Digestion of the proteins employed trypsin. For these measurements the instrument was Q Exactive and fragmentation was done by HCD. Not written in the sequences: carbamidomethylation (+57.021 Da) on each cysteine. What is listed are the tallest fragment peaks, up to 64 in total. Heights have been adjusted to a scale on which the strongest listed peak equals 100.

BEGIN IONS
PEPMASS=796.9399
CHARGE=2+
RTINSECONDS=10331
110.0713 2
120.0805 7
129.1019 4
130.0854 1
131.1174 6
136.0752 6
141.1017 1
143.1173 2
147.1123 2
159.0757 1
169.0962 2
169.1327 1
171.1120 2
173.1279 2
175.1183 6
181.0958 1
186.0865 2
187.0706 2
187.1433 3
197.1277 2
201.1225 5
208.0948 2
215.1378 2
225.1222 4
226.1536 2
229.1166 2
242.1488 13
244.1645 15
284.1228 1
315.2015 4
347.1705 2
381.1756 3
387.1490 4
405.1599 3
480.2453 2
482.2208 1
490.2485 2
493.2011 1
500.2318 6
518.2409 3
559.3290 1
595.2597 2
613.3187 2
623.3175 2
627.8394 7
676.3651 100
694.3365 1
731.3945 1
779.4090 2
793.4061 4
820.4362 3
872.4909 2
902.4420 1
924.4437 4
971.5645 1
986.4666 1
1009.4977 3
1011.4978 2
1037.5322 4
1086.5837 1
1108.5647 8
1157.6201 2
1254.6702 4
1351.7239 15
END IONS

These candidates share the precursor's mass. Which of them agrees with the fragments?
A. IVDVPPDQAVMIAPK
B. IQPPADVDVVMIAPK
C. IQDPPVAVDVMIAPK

Option: B; peptide: IQPPADVDVVMIAPK.

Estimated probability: 0.99
Assigned peaks: y(1)-H2O = 129.1019 | y(1)-NH3 = 130.0854 | internal-PA-CO = 141.1017 | y(1) = 147.1123 | internal-AD-CO = 159.0757 | internal-PA = 169.0962 | internal-AD = 187.0706 | b(2)-NH3 = 225.1222 | y(2)-H2O = 226.1536 | b(2) = 242.1488 | y(2) = 244.1645 | internal-PAD = 284.1228 | y(3) = 315.2015 | internal-PPAD = 381.1756 | internal-PPADV = 480.2453 | y(5) = 559.3290 | y(12)^2 = 627.8394 | y(13)^2 = 676.3651 | y(14)-H2O^2 = 731.3945 | y(8) = 872.4909 | y(9) = 971.5645 | y(10) = 1086.5837 | y(11) = 1157.6201 | y(12) = 1254.6702 | y(13) = 1351.7239